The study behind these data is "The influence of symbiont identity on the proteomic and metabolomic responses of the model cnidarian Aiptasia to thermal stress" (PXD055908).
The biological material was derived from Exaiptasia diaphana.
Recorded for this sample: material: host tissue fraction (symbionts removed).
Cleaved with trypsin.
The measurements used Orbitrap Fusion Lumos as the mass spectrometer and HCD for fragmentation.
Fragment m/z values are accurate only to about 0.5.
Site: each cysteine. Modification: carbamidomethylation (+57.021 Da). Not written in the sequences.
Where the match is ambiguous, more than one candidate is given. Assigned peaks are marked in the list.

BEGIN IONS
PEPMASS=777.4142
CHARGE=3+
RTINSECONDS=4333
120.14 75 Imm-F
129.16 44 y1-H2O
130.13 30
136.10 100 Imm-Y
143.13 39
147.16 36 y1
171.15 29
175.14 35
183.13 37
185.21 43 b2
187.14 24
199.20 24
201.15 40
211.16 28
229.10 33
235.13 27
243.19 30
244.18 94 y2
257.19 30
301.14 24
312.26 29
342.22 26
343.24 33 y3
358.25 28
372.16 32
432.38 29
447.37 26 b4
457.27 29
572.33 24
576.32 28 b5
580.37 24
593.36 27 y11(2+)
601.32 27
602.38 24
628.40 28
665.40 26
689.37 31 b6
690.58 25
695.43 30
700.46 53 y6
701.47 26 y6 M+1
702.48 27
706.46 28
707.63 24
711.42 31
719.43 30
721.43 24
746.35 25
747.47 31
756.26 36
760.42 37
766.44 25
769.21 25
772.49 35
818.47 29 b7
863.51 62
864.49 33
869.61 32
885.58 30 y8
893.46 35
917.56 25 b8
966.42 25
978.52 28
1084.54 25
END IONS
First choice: LAYVEIEVLDANDNAPIFVPK
Assignment confidence: 99%
Lower-ranked matches: -
PTMs: none
Precursor mass error: +0.1 ppm
Matched intensity: 33%
Bonds covered: 12 of 20
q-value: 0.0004
Protein match: Uncharacterized protein (A0A913X7I8)
Location: 3076-3096
Residues the ladder does not order: L1-A2, Y3-V4, L9-D10, A11-D13, N14-A15, P16-F18